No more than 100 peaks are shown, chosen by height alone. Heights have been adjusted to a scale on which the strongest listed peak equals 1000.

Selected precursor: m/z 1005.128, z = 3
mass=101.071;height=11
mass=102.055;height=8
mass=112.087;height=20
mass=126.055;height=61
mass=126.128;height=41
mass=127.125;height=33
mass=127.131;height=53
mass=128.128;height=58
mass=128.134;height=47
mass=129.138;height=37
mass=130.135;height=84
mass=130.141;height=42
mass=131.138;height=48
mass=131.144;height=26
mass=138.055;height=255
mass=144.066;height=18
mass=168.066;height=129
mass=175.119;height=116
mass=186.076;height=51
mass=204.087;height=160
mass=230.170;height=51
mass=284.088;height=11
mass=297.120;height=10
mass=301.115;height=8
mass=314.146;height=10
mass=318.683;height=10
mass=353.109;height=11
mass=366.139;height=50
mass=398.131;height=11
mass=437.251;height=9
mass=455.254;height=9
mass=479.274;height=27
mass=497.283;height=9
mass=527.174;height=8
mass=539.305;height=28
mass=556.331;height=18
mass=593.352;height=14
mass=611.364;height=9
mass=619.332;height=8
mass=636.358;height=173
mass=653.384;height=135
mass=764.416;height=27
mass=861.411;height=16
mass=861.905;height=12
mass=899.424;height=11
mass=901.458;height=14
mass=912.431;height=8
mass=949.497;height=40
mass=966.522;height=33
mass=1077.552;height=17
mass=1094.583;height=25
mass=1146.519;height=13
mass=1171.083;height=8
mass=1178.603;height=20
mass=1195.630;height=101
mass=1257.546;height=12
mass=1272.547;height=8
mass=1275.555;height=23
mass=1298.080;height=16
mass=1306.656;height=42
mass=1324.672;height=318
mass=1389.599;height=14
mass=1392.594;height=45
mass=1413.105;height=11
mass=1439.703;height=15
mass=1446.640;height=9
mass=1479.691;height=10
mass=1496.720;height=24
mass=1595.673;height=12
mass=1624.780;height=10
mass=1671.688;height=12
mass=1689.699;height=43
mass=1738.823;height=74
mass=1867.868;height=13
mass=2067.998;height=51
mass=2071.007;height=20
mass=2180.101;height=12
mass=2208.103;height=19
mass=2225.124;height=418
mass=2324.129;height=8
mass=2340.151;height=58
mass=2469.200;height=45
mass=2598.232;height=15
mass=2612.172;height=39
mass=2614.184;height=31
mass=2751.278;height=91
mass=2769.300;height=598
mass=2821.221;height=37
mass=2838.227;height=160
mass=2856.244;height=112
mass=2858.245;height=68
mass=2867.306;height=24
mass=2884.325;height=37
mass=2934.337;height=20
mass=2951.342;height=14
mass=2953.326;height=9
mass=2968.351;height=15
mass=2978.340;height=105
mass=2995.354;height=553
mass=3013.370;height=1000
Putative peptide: EDGNEEDK[+229.1629]ENQGDETQGQQPPQRR
Match probability: 0.99
Formula: C116[13C]4H190N39[15N]O51
Matched intensity: 66%
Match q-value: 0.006
Protein: Y-box-binding protein 1 (YBX1, P67809)
Neutral mass: 3012.362 Da
Residues the ladder does not order: G3-N4, P21-R23
Matched peaks: y_1 (175.119); y_4 (556.331); y_5 (653.384); y_7^2+ (455.254); y_8 (966.522); y_9 (1094.583); y_10 (1195.630); y_11 (1324.672); y_12 (1439.703); y_13 (1496.720); y_14 (1624.780); y_15 (1738.823); y_16 (1867.868); y_17 (2225.124); y_18 (2340.151); y_19 (2469.200); y_20 (2598.232); y_22 (2769.300); y_23 (2884.325); b_8 (1146.519); b_9 (1275.555); b_10 (1389.599); b_13 (1689.699); y_4-NH3 (539.305); y_5-NH3 (636.358); y_5-NH3^2+ (318.683); y_6-NH3 (764.416); y_8-NH3 (949.497); y_9-NH3 (1077.552); y_10-NH3 (1178.603); y_11-H2O (1306.656); y_13-NH3 (1479.691); y_17-NH3 (2208.103); y_22-H2O (2751.278); y_23-NH3 (2867.306); b_3-H2O (284.088); b_4-H2O (398.131); b_5-H2O (527.174); b_9-H2O (1257.546); b_13-H2O (1671.688); a_1 (102.055); p (3013.370); int GNE (301.115); int QGQ (314.146); int PPQR (479.274); immonium Q (101.071); immonium R-NH3 (112.087); tag ion (230.170); reporter (126.128); reporter (127.125); reporter (127.131); reporter (128.128); reporter (128.134); reporter (129.138); reporter (130.135); reporter (130.141); reporter (131.138); reporter (131.144)

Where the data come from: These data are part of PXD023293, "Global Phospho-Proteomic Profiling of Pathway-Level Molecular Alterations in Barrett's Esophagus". The sample was prepared from Homo sapiens. Conditions of this sample: material: esophageal biopsy; multiplexed: Barrett's esophagus, paired adjacent normal and non-Barrett's control biopsies. Enzymatic digestion was performed using trypsin. MS used: Q Exactive HF-X. Processing: isotope clusters collapsed and converted to charge 1; other peaks left as measured.